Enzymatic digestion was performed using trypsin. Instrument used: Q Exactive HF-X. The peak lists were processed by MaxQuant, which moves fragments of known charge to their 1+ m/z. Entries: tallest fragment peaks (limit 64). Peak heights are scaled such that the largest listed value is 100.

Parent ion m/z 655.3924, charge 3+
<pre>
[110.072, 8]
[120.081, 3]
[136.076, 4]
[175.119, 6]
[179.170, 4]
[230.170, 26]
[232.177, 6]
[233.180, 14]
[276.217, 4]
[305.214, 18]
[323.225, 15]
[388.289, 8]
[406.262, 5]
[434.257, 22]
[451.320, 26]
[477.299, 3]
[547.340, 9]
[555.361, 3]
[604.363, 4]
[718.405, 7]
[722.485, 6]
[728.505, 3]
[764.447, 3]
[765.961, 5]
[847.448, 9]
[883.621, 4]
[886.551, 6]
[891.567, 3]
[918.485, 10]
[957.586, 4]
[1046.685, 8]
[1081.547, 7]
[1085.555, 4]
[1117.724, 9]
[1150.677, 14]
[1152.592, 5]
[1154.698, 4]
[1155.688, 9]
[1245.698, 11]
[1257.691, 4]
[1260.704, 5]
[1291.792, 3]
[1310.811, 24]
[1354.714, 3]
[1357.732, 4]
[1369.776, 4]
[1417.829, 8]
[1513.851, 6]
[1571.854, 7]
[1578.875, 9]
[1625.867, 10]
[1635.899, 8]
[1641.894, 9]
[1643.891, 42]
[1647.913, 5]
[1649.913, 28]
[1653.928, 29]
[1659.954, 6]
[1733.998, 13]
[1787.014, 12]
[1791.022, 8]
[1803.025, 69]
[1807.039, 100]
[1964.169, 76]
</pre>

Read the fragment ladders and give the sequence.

The precursor ion at m/z 655.3924 carries charge 3+, so its neutral mass is 1963.155 Da.

From a start of water plus a proton (19.018), the y ions read from the C-terminal end:
y1 451.320: +432.302 = K(+304.21)
y2 883.621: +432.301 = K(+304.21)
y3 1046.685: +163.064 = Y
y4 1117.724: +71.039 = A
y 1417.829: +300.105 = a gap, perhaps H + Y, or N + W
From: last y ion; to: whole peptide (MH+); difference: 546.33 = a gap, perhaps E + L/I, after taking off the terminal +304.21

b ions, from the N-terminus, starting at a proton (1.007):
b1 434.257: +433.250 = E with the terminal +304.21
b2 547.340: +113.083 = L/I
b3 604.363: +57.023 = G
b4 718.405: +114.042 = N
b5 847.448: +129.043 = E
b6 918.485: +71.037 = A
b7 1081.547: +163.062 = Y
b8 1513.851: +432.304 = K(+304.21)
Step from the last b ion to MH+ less water: 432.30 = K(+304.21)

matched_peptide = [TMTpro]-ELGNEAYK[TMTpro]K[TMTpro]; calculated_mass = 1963.156 Da. The mass differences alone cannot distinguish L from I.

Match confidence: very strong
Identified fragments: [(1964.169, "prec"), (451.320, "y1"), (434.257, "b1"), (305.214, "whole tag"), (918.485, "b6"), (847.448, "b5"), (1117.724, "y4"), (547.340, "b2"), (1417.829, "y7"), (1046.685, "y3"), (718.405, "b4"), (1081.547, "b7"), (1513.851, "b8"), (406.262, "a1"), (765.961, "y8²⁺"), (136.076, "immonium Y"), (604.363, "b3"), (883.621, "y2")]